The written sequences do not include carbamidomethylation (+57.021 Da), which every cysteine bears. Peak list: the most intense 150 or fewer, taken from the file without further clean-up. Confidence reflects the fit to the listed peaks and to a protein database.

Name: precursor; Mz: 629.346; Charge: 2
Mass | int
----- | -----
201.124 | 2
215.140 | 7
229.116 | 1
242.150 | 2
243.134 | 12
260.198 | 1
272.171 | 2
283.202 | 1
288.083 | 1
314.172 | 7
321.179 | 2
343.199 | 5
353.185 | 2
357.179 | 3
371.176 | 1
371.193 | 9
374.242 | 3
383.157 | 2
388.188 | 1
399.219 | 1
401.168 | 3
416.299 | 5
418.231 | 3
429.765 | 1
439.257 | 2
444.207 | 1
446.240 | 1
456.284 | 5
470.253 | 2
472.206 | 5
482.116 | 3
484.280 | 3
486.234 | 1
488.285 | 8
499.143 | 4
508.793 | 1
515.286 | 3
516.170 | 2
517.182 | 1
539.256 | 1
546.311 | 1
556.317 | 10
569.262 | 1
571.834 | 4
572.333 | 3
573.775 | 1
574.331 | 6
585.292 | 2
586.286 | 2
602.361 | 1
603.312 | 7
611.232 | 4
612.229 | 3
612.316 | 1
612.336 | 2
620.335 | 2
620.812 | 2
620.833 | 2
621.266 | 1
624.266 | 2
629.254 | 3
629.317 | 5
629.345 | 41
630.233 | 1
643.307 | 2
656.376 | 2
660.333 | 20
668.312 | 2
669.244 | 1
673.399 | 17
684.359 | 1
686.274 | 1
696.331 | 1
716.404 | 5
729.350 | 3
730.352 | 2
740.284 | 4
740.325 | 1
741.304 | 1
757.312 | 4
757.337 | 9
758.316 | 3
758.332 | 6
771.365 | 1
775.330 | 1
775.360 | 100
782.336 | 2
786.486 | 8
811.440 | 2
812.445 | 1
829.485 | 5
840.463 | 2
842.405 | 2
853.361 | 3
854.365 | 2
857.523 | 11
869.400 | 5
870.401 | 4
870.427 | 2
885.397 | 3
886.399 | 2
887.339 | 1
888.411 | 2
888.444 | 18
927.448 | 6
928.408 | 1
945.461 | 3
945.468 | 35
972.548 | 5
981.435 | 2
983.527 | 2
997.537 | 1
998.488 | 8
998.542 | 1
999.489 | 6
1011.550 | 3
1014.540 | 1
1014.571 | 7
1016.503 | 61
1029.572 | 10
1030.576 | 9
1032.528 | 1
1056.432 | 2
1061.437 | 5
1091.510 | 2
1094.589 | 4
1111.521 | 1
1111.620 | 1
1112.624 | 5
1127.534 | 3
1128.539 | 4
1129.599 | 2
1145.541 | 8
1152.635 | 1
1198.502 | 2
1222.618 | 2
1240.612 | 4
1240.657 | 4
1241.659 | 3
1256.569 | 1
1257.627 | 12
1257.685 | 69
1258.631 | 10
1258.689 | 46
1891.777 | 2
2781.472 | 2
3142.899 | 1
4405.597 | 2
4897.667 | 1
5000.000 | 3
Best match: DLGDAIVRPSSK
Estimated probability: 99%
Formula: C53H92N16O19
Matched intensity: 32%
Cleavages seen: 9 of 11
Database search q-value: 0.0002
Order taken from the database: S10-K12
Peaks accounted for:
| m/z | ion |
|---|---|
| 201.124 | a2 |
| 229.116 | b2 |
| 321.179 | y3 |
| 383.157 | b4-H2O |
| 401.168 | b4 |
| 418.231 | y4 |
| 444.207 | a5 |
| 472.206 | b5 |
| 515.286 | y10²⁺ |
| 556.317 | y5-H2O |
| 571.834 | y11²⁺ |
| 572.333 | y11²⁺ isotope |
| 574.331 | y5 |
| 585.292 | b6 |
| 620.335 | parent-H2O²⁺ |
| 620.833 | parent-NH3²⁺ |
| 629.345 | parent²⁺ |
| 656.376 | y6-NH3 |
| 673.399 | y6 |
| 684.359 | b7 |
| 786.486 | y7 |
| 840.463 | b8 |
| 857.523 | y8 |
| 972.548 | y9 |
| 1011.550 | y10-H2O |
| 1029.572 | y10 |
| 1030.576 | y10 isotope |
| 1257.685 | parent |
| 1258.689 | parent isotope |

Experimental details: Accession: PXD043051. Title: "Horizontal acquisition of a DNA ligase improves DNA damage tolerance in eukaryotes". Organism: Adineta vaga. Recorded for this sample: material: whole animal soluble protein extract. The peptides result from digestion with trypsin. What were the spectra measured on? timsTOF Pro.